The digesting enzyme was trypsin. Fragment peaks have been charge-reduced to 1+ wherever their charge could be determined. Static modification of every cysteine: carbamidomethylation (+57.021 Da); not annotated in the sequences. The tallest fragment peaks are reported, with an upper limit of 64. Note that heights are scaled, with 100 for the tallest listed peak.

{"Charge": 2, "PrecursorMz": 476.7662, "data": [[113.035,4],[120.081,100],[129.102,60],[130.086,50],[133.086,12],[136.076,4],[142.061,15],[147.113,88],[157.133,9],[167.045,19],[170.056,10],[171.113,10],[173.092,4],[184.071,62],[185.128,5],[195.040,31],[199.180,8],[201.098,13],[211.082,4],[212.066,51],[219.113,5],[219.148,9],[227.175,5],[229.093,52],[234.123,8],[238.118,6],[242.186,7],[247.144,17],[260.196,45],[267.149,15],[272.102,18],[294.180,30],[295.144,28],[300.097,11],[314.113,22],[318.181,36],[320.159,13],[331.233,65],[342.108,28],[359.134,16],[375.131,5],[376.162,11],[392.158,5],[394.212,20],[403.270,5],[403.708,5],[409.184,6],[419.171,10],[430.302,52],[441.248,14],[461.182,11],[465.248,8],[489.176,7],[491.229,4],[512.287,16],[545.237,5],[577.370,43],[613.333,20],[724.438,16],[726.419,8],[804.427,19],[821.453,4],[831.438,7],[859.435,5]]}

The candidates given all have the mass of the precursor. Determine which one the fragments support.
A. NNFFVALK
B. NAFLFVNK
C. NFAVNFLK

Chosen: A (NNFFVALK). Matching the b and y ions to the spectrum gives 8 for A, 1 for B and 2 for C.

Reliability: 99%
Assigned peaks: [(147.113, "y1"), (260.196, "y2"), (331.233, "y3"), (430.302, "y4"), (577.370, "y5"), (724.438, "y6"), (229.093, "b2"), (376.162, "b3"), (129.102, "y1-H2O"), (130.086, "y1-NH3"), (242.186, "y2-H2O"), (821.453, "y7-NH3"), (211.082, "b2-H2O"), (212.066, "b2-NH3"), (359.134, "b3-NH3"), (201.098, "a2"), (157.133, "internal-AL-CO"), (171.113, "internal-VA"), (185.128, "internal-AL"), (219.148, "internal-FV-CO"), (247.144, "internal-FV"), (267.149, "internal-FF-CO"), (295.144, "internal-FF"), (318.181, "internal-FVA"), (394.212, "internal-FFV"), (409.184, "internal-NFF"), (465.248, "internal-FFVA"), (120.081, "imm(F)")]